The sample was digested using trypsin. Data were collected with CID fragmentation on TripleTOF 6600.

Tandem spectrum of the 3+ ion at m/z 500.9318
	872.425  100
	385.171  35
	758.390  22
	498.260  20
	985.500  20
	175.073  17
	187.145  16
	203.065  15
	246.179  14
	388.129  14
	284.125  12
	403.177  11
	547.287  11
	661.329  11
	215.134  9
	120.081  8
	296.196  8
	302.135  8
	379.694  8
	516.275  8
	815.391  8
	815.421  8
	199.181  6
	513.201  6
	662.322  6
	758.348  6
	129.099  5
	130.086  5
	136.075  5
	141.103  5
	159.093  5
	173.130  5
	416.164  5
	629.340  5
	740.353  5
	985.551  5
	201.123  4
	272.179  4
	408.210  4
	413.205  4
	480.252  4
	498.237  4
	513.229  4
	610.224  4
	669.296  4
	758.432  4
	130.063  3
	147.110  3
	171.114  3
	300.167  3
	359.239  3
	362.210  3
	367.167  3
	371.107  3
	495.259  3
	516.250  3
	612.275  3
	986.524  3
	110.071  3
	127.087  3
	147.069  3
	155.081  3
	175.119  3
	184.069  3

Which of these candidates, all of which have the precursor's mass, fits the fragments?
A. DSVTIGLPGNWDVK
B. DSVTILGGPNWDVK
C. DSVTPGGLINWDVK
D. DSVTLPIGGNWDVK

Selected: B, DSVTILGGPNWDVK. Matched b and y fragment ions: 11 for A, 15 for B, 7 for C and 9 for D.

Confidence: very high
Annotation: 147.110 is y1 +K | 246.179 is y2 +V | 547.287 is y4 +WD | 661.329 is y5 +N | 758.390 is y6 +P | 379.694 is y6^2 | 815.391 is y7 +G | 408.210 is y7^2 | 872.425 is y8 +G | 985.500 is y9 +L | 203.065 is b2 +DS | 302.135 is b3 +V | 403.177 is b4 +T | 516.275 is b5 +I | 629.340 is b6 +L | 130.086 is y1-NH3 | 284.125 is b3-H2O | 385.171 is b4-H2O | 498.260 is b5-H2O | 175.073 is a2 | 495.259 is p-NH3^3 | 127.087 is GP-CO internal | 155.081 is GP internal | 171.114 is LG internal | 201.123 is VT internal | 612.275 is PNWDV internal | 159.093 is Imm-W